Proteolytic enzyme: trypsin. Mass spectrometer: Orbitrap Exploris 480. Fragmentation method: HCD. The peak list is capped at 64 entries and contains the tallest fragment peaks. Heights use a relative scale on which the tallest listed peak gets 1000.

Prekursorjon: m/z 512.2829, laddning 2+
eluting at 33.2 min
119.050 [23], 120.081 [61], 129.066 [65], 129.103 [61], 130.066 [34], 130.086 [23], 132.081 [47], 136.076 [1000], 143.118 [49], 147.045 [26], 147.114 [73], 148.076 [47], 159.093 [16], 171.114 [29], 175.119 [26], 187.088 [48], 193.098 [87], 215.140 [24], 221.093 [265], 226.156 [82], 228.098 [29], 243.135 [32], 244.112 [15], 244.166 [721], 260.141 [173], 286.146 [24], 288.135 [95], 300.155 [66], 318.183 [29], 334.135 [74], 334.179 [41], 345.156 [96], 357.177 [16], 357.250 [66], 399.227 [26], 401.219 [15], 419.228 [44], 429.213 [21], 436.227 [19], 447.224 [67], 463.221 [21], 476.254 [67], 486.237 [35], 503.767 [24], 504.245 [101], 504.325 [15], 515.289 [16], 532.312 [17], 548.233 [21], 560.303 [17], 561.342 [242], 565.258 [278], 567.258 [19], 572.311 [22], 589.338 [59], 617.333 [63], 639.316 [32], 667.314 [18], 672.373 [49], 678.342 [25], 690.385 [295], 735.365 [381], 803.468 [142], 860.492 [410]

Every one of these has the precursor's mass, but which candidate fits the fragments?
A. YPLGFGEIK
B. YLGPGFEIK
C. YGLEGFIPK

It's C: YGLEGFIPK.

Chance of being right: 99%
Assignments: Imm-F at 120.081 | y1-H2O+ at 129.103 | y1-NH3+ at 130.086 | Imm-Y at 136.076 | int(GL-CO) at 143.118 | y1+ at 147.114 | int(GL) at 171.114 | a2+ at 193.098 | int(LE-CO) at 215.140 | b2+ at 221.093 | y2-H2O+ at 226.156 | int(LE) at 243.135 | y2+ at 244.166 | int(GLE) at 300.155 | int(GFI) at 318.183 | b3+ at 334.179 | int(GLEG) at 357.177 | y3+ at 357.250 | int(LEGF) at 447.224 | b4+ at 463.221 | prec-NH3++ at 503.767 | y4+ at 504.325 | y5+ at 561.342 | a6+ at 639.316 | b6+ at 667.314 | y6-H2O+ at 672.373 | y6+ at 690.385 | y7+ at 803.468 | y8+ at 860.492